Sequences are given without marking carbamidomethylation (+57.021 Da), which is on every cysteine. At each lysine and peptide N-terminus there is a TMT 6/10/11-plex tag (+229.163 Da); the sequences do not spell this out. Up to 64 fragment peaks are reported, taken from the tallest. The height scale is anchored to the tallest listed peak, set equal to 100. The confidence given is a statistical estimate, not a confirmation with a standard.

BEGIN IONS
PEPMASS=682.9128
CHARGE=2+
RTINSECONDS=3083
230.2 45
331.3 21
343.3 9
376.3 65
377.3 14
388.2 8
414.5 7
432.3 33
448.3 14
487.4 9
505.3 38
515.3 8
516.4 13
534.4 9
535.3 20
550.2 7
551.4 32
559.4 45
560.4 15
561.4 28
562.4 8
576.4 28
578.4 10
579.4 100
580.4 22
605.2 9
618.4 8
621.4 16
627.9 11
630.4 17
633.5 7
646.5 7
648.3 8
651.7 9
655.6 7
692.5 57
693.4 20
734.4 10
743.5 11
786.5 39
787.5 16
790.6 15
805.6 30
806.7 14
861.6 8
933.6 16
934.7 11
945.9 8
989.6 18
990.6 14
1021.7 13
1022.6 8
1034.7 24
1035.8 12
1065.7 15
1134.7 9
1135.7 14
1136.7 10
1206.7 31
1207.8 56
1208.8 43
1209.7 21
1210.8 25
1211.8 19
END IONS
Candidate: TTFLPAEK - 99%
PTMs: only the fixed ones | Matched intensity: 53% | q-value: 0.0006 | Protein: Aminotransferase class I/classII large domain-containing protein (PCAL00307_LOCUS19401, A0A7S4ECR5) | Position in protein: 454-461 | Observed mass: 1363.811 Da
Peak labels: 331.3 = b1+ | 376.3 = y1+ | 377.3 = y1+ iso1 | 414.5 = b2-H2O+ | 432.3 = b2+ | 505.3 = y2+ | 551.4 = a3+ | 559.4 = y3-NH3+ | 560.4 = y3-NH3+ iso1 | 561.4 = b3-H2O+ | 562.4 = b3-H2O+ iso1 | 576.4 = y3+ | 579.4 = b3+ | 580.4 = b3+ iso1 | 692.5 = b4+ | 693.4 = b4+ iso1 | 786.5 = y5+ | 787.5 = y5+ iso1 | 933.6 = y6+ | 934.7 = y6+ iso1 | 989.6 = b7+ | 990.6 = b7+ iso1 | 1034.7 = y7+ | 1035.8 = y7+ iso1

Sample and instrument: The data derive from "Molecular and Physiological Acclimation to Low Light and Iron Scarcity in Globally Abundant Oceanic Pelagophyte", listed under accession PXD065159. Source organism: Pelagomonas calceolata. Sample details: strain: CCMP1756; material: cells; medium: Aquil synthetic seawater; mixed conditions: iron replete, deplete and resupply at high and low light, day and night, plus pooled reference; fraction: 4. The digest was prepared with trypsin. Note that the data were acquired on LTQ Orbitrap Velos with CID fragmentation. Fragment masses are of low resolution, good to about 0.5 m/z.